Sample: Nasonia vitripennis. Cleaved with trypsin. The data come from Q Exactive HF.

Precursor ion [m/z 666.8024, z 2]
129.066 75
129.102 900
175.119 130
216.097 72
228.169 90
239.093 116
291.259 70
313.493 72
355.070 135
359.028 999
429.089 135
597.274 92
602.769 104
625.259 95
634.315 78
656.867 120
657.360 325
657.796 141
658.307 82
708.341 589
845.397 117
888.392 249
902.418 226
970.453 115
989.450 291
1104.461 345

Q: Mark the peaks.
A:
y1+: 175.119
y7+: 708.341
y8+: 845.397
y9+: 902.418
y10+: 989.450
y12++: 602.769
b2+: 129.066
b3+: 216.097
b7+: 625.259
a7+: 597.274
parent-H2O++: 657.796

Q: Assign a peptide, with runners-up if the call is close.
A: GASQSGHGGFGNTR
Assignment confidence: 90%
Competing matches: nothing close

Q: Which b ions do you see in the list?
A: b2, b3 and b7.

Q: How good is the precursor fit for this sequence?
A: The expected m/z is 666.8056, making the error -4.8 ppm.